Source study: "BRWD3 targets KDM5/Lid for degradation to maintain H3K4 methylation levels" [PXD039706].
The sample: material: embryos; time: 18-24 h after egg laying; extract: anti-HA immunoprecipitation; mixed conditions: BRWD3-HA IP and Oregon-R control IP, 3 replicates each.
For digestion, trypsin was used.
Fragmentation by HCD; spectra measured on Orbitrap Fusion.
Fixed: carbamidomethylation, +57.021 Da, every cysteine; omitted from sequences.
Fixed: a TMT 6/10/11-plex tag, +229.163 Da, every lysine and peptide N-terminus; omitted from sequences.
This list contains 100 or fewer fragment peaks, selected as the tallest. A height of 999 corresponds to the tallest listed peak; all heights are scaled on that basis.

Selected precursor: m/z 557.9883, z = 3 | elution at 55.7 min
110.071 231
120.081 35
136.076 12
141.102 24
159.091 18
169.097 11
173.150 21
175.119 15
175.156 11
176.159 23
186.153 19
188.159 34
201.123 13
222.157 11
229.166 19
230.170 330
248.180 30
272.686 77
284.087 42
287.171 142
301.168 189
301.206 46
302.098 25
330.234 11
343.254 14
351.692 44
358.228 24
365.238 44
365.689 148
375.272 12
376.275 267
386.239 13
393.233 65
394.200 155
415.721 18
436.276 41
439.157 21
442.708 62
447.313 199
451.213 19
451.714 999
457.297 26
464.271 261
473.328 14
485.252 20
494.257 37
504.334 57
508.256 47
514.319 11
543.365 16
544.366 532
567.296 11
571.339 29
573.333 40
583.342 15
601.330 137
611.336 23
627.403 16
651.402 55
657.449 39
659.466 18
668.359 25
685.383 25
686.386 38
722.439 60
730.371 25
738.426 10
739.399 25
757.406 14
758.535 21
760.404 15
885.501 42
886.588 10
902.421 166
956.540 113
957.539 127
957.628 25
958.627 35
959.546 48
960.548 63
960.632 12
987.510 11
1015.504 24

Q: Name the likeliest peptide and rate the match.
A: AYHEGDLLPAK (prob. 99%)

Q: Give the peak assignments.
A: 110.071 [imm H], 136.076 [imm Y], 141.102 [PA-CO internal], 169.097 [PA internal], 230.170 [intact tag], 272.686 [y3²⁺], 284.087 [EGD-H2O internal], 301.168 [b3²⁺], 301.206 [b1], 302.098 [EGD internal], 365.689 [b4²⁺], 376.275 [y1], 394.200 [b5²⁺], 436.276 [a2], 439.157 [HEGD internal], 442.708 [b6-H2O²⁺], 447.313 [y2], 451.714 [b6²⁺], 464.271 [b2], 508.256 [b7²⁺], 544.366 [y3], 573.333 [a3], 601.330 [b3], 657.449 [y4], 730.371 [b4], 902.421 [b6], 987.510 [a7], 1015.504 [b7]